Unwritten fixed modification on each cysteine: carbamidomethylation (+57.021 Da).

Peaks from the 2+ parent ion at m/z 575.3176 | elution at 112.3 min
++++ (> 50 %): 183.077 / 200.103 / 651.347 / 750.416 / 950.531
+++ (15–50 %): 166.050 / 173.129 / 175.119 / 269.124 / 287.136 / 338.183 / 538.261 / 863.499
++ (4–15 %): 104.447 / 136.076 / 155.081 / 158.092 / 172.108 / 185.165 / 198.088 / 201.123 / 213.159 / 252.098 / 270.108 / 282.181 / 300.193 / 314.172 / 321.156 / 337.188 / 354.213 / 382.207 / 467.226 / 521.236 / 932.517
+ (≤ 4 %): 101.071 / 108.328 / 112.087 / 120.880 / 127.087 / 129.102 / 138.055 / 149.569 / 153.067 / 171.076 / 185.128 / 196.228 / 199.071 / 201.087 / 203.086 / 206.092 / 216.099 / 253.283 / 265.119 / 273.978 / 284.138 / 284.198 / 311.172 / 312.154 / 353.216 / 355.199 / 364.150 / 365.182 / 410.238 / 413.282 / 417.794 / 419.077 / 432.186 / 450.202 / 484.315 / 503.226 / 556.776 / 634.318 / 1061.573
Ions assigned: y1 +R at 175.12 | y2 +Y at 338.18 | y3 +E at 467.23 | y4 +A at 538.26 | y5 +I at 651.35 | y6 +V at 750.42 | y7 +I at 863.50 | y8 +S at 950.53 | b2 +AQ at 200.10 | b3 +S at 287.14 | y1-NH3 at 158.09 | y2-NH3 at 321.16 | y3-NH3 at 450.20 | y4-NH3 at 521.24 | y5-NH3 at 634.32 | y8-H2O at 932.52 | y9-NH3 at 1061.57 | b2-NH3 at 183.08 | b3-H2O at 269.12 | b3-NH3 at 270.11 | b4-H2O at 382.21 | a2 at 172.11 | internal SI-CO at 173.13 | internal IA at 185.13 | internal IV-CO at 185.17 | internal QS-H2O at 198.09 | internal AE at 201.09 | internal SI at 201.12 | internal IV at 213.16 | internal QS at 216.10 | internal SIV-H2O at 282.18 | internal VIA at 284.20 | internal SIV at 300.19 | internal IAE at 314.17 | internal AEY at 364.15 | Imm-Q at 101.07 | Imm-R-NH3 at 112.09 | Imm-Y at 136.08
Peptide matches: {"AQSIVIAEYR": "99%"}
Mods: none; Elemental formula: C51H84N14O16; Calculated monoisotopic mass: 1148.6190 Da; Matched intensity: 84%; Backbone bonds with an ion: 8 of 9; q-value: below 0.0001; Protein's organism: Bordetella bronchiseptica

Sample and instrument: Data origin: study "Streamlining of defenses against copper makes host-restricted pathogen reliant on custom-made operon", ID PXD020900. In terms of species, the sample is from Bordetella bronchiseptica. Sample details: material: cells; medium: Stainer-Scholte medium. Enzyme used for proteolysis: trypsin. The instrument in this experiment was Q Exactive.